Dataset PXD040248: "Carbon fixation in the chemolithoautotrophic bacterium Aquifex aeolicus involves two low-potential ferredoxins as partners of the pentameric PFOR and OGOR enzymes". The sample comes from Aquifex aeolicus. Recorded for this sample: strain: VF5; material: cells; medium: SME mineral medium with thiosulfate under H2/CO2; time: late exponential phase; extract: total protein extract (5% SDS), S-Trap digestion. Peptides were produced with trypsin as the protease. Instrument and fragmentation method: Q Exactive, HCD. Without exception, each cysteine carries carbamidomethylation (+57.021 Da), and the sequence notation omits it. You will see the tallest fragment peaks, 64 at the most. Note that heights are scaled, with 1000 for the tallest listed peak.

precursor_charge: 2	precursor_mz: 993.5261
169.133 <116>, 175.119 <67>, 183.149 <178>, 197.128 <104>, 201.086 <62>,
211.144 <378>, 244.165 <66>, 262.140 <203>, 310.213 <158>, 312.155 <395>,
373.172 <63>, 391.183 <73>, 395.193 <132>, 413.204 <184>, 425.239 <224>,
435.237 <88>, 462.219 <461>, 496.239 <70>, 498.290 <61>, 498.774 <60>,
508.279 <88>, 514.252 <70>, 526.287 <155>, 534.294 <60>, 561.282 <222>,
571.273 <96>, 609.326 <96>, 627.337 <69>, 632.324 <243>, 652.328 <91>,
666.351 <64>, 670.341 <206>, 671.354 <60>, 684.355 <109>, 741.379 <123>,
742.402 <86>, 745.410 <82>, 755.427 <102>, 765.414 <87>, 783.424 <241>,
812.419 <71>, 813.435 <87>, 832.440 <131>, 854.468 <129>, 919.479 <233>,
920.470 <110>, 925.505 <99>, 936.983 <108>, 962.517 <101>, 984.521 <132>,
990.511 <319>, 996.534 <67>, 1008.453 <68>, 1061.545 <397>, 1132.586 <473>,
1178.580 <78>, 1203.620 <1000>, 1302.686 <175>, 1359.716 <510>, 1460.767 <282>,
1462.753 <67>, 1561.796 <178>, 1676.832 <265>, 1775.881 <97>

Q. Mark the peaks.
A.
  262.140 y2
  391.183 y3
  462.219 y4
  561.282 y5
  632.324 y6
  745.410 y7
  832.440 y8
  919.479 y9
  990.511 y10
  1061.545 y11
  1132.586 y12
  1203.620 y13
  1302.686 y14
  1359.716 y15
  1460.767 y16
  1561.796 y17
  1676.832 y18
  936.983 y20^2
  211.144 b2
  310.213 b3
  425.239 b4
  526.287 b5
  627.337 b6
  684.355 b7
  783.424 b8
  854.468 b9
  925.505 b10
  996.534 b11
  373.172 y3-H2O
  671.354 y15-H2O^2
  508.279 b5-H2O
  609.326 b6-H2O
  666.351 b7-H2O
  765.414 b8-H2O
  183.149 a2
  498.290 a5
  755.427 a8
  984.521 parent-H2O^2
  169.133 internal PV-CO
  197.128 internal PV
  201.086 internal AE
  312.155 internal PVD
  413.204 internal PVDT
  514.252 internal PVDTT
  571.273 internal PVDTTG

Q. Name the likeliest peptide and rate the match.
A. LPVDTTGVAAAASSLAVAEDK, 99%